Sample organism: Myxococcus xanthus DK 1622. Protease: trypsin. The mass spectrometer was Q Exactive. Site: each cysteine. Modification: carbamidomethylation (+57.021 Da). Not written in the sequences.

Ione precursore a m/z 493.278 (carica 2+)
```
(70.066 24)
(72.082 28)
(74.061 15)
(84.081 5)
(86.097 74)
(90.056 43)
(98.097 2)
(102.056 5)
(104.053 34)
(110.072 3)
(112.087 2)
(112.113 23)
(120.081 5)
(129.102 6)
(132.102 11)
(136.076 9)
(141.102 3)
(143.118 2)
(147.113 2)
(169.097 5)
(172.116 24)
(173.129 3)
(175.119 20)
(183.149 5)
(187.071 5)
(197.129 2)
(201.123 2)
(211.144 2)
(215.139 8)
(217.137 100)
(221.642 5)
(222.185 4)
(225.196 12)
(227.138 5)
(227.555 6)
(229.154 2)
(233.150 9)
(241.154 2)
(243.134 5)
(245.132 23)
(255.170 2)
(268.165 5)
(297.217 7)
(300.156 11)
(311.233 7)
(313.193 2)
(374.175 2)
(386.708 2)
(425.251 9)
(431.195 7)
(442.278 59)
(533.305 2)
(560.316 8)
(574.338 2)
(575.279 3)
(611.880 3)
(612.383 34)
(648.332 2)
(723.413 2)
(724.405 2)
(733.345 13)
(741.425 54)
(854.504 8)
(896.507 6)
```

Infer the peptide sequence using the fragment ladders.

Precursor neutral mass is 984.541 Da (m/z 493.278, charge state 2+).

In the y series, reading runs from the C-terminus and begins at water plus a proton (19.018):
y1 175.119: +156.101 = R
y(n) 442.278: +267.159 = a stretch of undetermined residues
y(n) 612.383: +170.105 = maybe A + V, or G + L/I; order not shown
y(n) 741.425: +129.042 = E
y(n) 854.504: +113.079 = L/I
From the last y ion to the intact peptide (MH+): 131.04 = M

b ladder, starting at 1.007 for a proton, read from the N-terminus:
b2 245.132: +244.125 = maybe F + P, or L/I + M; order not shown
b3 374.175: +129.043 = E
b4 431.195: +57.020 = G

From b 431.195, y 442.278 and the neutral mass: 113.08 = L/I

Result: MLEGL[gap 267.159]R, incomplete where a mass is shown. Any L could be I.

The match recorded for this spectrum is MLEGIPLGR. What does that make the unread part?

267.159 Da is PLG, whose residues add up to 267.158.
The whole peptide comes to 984.543 Da, against 984.541 measured.

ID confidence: very high
Matched peaks: [(70.066, "imm(P)"), (86.097, "imm(L/I)"), (102.056, "imm(E)"), (104.053, "imm(M)"), (112.087, "imm(R-NH3)"), (175.119, "y1"), (183.149, "IP-CO internal"), (187.071, "EG internal"), (211.144, "IP internal"), (215.139, "LE-CO internal"), (217.137, "a2"), (221.642, "y4 2+"), (243.134, "LE internal"), (245.132, "b2"), (268.165, "GIP internal"), (300.156, "LEG internal"), (374.175, "b3"), (425.251, "y4-NH3"), (431.195, "b4"), (442.278, "y4"), (612.383, "y6"), (723.413, "y7-H2O"), (724.405, "y7-NH3"), (741.425, "y7"), (854.504, "y8")]